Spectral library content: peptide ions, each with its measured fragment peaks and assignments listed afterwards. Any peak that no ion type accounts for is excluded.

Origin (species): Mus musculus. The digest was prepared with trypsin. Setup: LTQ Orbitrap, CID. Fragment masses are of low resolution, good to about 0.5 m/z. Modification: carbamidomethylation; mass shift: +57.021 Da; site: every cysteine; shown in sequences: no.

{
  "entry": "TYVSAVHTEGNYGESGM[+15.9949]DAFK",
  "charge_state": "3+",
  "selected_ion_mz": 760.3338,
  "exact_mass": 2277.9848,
  "peak_list": [[1322.49,4,"b12"],[1160.61,3,"b11 isotope"],[1159.48,6,"b11"],[1120.41,3,"y10"],[1066.86,8,"b20^2"],[1058.19,10,"b20-18^2"],[1008.17,100,"y19^2"],[999.20,18,"y19-18^2"],[993.56,10,"b19^2"],[988.54,5,"b9"],[958.47,42,"y18^2"],[957.43,31,"y9"],[900.46,9,"y8 or b17^2"],[879.60,11,"y16^2"],[830.05,7,"y15^2"],[798.32,9,"b15^2"],[772.39,4,"y7 isotope"],[771.25,11,"y7"],[746.05,14,"b14-18^2"],[685.37,4,"y6 isotope"],[684.30,14,"y6"],[661.96,27,"b12^2"],[580.49,3,"b11^2"],[480.25,3,"y4"],[265.10,6,"b2"],[237.07,6,"a2"]]
}
How sure: 0.99